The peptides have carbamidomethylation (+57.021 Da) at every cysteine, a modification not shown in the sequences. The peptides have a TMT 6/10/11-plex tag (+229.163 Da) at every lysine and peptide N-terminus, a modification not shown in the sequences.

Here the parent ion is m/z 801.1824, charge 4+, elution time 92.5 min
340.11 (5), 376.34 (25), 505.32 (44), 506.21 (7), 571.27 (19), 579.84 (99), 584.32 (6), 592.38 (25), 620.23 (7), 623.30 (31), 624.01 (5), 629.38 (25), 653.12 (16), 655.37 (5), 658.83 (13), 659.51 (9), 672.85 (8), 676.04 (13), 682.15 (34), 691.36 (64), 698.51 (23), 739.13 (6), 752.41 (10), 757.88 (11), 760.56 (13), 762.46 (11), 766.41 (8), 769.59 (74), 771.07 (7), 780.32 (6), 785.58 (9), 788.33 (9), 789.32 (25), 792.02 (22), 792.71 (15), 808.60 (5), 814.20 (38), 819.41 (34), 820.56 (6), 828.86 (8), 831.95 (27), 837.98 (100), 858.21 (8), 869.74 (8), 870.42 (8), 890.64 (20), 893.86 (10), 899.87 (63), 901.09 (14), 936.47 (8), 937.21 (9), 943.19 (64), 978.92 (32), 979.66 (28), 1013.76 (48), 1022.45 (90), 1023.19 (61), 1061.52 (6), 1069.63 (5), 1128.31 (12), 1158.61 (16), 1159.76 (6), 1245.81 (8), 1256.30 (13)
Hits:
- HFLQAKPDGTANFASPNQGAWEK | 99%
Theoretical neutral mass: 3200.6976 Da; Share of listed intensity explained: 64%; Protein: Fascin-like domain-containing protein (PAPYR_8497, A0ABQ8UF56); Species: Paratrimastix pyriformis; Precursor neutral mass: 3200.700 Da; Termini: one end was not made by the enzyme; Stretches of unproven order: H1-K6, P7-D8, G9-N12
Peak identities: y1 +K 376.34; y2 +E 505.32; y3 +W 691.36; y4 +A 762.46; y5 +G 819.41; y7 +NQ 1061.52; y8 +P 1158.61; y8 2+ 579.84; y9 +S 1245.81; y9 2+ 623.30; y10 2+ +A 658.83; b6 2+ 592.38; b8 2+ +PD 698.51; b12 2+ 870.42; b14 2+ +FA 978.92; b14 3+ 653.12; b15 2+ +S 1022.45; b15 3+ 682.15; b17 2+ +PN 1128.31; b19 3+ +QG 814.20; b20 2+ +A 1256.30; b20 3+ 837.98; b21 3+ +W 899.87; y12-H2O 2+ 780.32; b15-H2O 2+ 1013.76; b22 3+ or b13 2+ 943.19; y2 13C 506.21; y5 13C 820.56; y8 13C 1159.76

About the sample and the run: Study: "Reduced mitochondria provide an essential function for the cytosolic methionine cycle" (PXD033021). The biological material was derived from Paratrimastix pyriformis. The sample: material: cells; tmt channels: differential centrifugation subcellular fractions (LOPIT). Digestion of the proteins employed trypsin. Note that the data were acquired on Orbitrap Fusion with CID fragmentation. Expect fragment mass errors of up to 0.5 m/z.